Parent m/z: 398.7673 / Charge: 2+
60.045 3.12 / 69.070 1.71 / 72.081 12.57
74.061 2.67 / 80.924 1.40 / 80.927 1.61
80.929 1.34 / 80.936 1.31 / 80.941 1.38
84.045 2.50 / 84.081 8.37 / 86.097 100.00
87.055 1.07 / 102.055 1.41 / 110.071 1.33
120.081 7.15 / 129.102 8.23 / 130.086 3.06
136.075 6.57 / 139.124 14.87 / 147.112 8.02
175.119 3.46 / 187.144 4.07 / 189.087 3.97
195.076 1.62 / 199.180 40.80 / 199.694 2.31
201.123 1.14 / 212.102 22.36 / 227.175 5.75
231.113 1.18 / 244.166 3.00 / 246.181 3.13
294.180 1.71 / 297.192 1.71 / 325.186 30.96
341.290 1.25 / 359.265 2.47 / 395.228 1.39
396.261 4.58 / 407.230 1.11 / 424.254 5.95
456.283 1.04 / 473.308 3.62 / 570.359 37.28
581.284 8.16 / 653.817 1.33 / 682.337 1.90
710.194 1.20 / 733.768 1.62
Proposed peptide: IIPNIVK
Chance of being right: 98%
Lower-ranked matches: nothing close
Mods: none
Formula: C38H69N9O9
Calculated mass: 795.5218 Da
Mass error: -2.2 ppm
Bonds covered: 5 of 6
Precursor neutral mass: 795.520 Da
Stretches of unproven order: none
Peaks accounted for:
60.045 3.12 "unknown" / 69.070 1.71 "unknown" / 72.081 12.57 "imm(V)"
74.061 2.67 "unknown" / 80.924 1.40 "unknown" / 80.927 1.61 "unknown"
80.929 1.34 "unknown" / 80.936 1.31 "unknown" / 80.941 1.38 "unknown"
84.045 2.50 "unknown" / 84.081 8.37 "imm(K-NH3)" / 86.097 100.00 "imm(L/I)"
87.055 1.07 "imm(N)" / 102.055 1.41 "unknown" / 110.071 1.33 "unknown"
120.081 7.15 "unknown" / 129.102 8.23 "y1-H2O" / 130.086 3.06 "y1-NH3"
136.075 6.57 "unknown" / 139.124 14.87 "unknown" / 147.112 8.02 "y1"
175.119 3.46 "unknown" / 187.144 4.07 "unknown" / 189.087 3.97 "unknown"
195.076 1.62 "unknown" / 199.180 40.80 "a2" / 199.694 2.31 "unknown"
201.123 1.14 "unknown" / 212.102 22.36 "internal PN" / 227.175 5.75 "b2"
231.113 1.18 "unknown" / 244.166 3.00 "unknown" / 246.181 3.13 "y2"
294.180 1.71 "unknown" / 297.192 1.71 "unknown" / 325.186 30.96 "internal IPN"
341.290 1.25 "unknown" / 359.265 2.47 "y3" / 395.228 1.39 "unknown"
396.261 4.58 "unknown" / 407.230 1.11 "unknown" / 424.254 5.95 "internal PNIV"
456.283 1.04 "y4-NH3" / 473.308 3.62 "y4" / 570.359 37.28 "y5"
581.284 8.16 "unknown" / 653.817 1.33 "unknown" / 682.337 1.90 "unknown"
710.194 1.20 "unknown" / 733.768 1.62 "unknown"

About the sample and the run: The biological source of the sample is Schistosoma mansoni. Sample conditions: material: esophageal fragment of adult worm; time: adult, 45 days after mouse infection. The peptides come from proteins digested with trypsin. Analysis was carried out on Q Exactive HF.